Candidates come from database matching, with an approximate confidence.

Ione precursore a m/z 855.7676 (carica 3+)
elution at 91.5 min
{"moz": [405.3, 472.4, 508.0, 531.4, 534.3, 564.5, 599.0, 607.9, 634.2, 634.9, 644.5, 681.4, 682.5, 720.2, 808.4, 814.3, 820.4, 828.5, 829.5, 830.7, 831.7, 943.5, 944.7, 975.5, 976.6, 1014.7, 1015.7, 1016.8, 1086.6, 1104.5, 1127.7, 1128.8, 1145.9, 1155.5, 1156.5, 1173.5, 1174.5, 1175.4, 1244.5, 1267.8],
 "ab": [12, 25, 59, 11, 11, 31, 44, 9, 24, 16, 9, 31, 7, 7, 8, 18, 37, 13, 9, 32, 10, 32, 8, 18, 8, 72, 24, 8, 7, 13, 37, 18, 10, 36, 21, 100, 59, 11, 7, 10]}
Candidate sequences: {"[iTRAQ8plex]-LLIADLAISAC[Carbamidomethyl]EFM[Dioxidation]FEETR": "85%"}
Modifications: an iTRAQ 8-plex tag on the N-terminus, carbamidomethylation on C11 and dioxidation on M14
Chemical formula: C106[13C]7H181N26[15N]O36S2
Calculated mass: 2564.2809 Da
Precursor error: +0.0 ppm
Explained intensity: 50%
Cleavages seen: 11 of 18
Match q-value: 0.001
Source protein: Long-chain specific acyl-CoA dehydrogenase, mitochondrial (Acadl, P15650)
Residues: 293-311
Residues the ladder does not order: L1-L2, A4-D5, A10-M14, T18-R19
Peak identities: y3+ at 405.3; b6++ at 472.4; b7++ at 508.0; b2+ at 531.4; y4+ at 534.3; b8++ at 564.5; b9-H2O++ at 599.0; b9++ at 607.9; b3+ at 644.5; y5+ at 681.4; y5+ isotope at 682.5; y11++ at 720.2; b5+ at 830.7; b5+ isotope at 831.7; b7+ at 1014.7; b7+ isotope at 1015.7; b8+ at 1127.7; b8+ isotope at 1128.8; b17++ at 1145.9

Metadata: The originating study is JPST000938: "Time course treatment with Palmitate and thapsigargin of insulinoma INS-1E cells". The sample analysed here came from Rattus rattus. The sample: material: INS-1E insulinoma cells; strain: INS-1E. The proteins had been digested by trypsin. Fragment spectra were generated by CID and measured on LTQ Orbitrap Velos. Fragment masses are of low resolution, good to about 0.5 m/z.